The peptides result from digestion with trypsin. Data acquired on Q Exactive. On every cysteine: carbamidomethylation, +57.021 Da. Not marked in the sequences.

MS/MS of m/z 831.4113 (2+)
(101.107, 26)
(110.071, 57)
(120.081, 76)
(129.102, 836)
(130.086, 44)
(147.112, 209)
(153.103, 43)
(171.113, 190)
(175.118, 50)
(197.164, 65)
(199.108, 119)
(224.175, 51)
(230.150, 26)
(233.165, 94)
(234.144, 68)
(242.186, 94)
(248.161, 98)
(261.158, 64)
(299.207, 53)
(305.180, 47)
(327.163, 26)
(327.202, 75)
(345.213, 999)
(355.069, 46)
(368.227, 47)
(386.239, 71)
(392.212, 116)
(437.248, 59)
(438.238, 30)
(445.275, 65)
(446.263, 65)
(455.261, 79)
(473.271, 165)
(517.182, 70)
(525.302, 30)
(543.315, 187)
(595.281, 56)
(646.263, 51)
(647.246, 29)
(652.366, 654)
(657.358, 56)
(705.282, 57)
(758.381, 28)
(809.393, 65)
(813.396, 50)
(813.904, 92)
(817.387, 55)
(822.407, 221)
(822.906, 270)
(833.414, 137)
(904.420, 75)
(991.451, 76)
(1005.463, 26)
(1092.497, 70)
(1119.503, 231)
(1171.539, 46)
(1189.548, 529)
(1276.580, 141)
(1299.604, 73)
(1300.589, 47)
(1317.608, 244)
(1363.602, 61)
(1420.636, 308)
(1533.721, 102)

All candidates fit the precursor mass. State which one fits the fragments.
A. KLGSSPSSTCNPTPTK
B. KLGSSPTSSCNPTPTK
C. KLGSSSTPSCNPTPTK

Pick B, KLGSSPTSSCNPTPTK.

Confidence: near certain, 99%
Fragment matches:
| m/z | ion |
|---|---|
| 101.11 | a1 |
| 129.10 | y1-H2O |
| 130.09 | y1-NH3 |
| 147.11 | y1 |
| 171.11 | internal LG |
| 199.11 | internal PT |
| 224.18 | b2-H2O |
| 230.15 | y2-H2O |
| 242.19 | b2 |
| 248.16 | y2 |
| 299.21 | b3 |
| 327.20 | y3-H2O |
| 345.21 | y3 |
| 368.23 | b4-H2O |
| 386.24 | b4 |
| 445.28 | a5 |
| 446.26 | y4 |
| 455.26 | b5-H2O |
| 473.27 | b5 |
| 525.30 | y5-H2O |
| 543.32 | y5 |
| 595.28 | y11++ |
| 647.25 | internal PTSSCN |
| 657.36 | y6 |
| 817.39 | y7 |
| 822.41 | precursor-H2O++ |
| 822.91 | precursor-H2O++ 13C |
| 904.42 | y8 |
| 991.45 | y9 |
| 1005.46 | b10 |
| 1092.50 | y10 |
| 1119.50 | b11 |
| 1171.54 | y11-H2O |
| 1189.55 | y11 |
| 1276.58 | y12 |
| 1299.60 | b13-H2O |
| 1300.59 | b13-NH3 |
| 1317.61 | b13 |
| 1363.60 | y13 |
| 1420.64 | y14 |
| 1533.72 | y15 |